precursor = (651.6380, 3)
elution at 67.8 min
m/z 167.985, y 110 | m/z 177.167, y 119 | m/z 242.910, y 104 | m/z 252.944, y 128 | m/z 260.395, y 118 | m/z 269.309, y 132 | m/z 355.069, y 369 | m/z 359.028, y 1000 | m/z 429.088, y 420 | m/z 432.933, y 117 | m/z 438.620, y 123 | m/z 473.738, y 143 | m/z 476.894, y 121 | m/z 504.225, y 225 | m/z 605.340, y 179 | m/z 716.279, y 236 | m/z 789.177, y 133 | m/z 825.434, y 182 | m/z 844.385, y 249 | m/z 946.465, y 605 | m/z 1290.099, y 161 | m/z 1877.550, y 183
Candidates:
#1 REGDEEKYPEDVPFSR (prob. 90%)
Intensity explained: 32%
Bonds covered: 4 of 15
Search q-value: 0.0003
Source protein: HDOD domain-containing protein (aq_478, O66775)
Order not shown by the fragments: R1-E6, P9-D11, V12-R16
Peaks accounted for:
  605.340 y5
  946.465 y8
  473.738 y8^2+
  716.279 b6
  844.385 b7
  504.225 b8^2+

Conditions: organism=Aquifex aeolicus. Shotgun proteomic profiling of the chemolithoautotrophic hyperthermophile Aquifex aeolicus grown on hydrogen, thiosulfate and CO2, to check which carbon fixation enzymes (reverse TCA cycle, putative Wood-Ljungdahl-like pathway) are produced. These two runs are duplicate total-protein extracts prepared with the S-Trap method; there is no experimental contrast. Digestion protease: trypsin. Spectra were acquired by HCD fragmentation; the instrument was Q Exactive.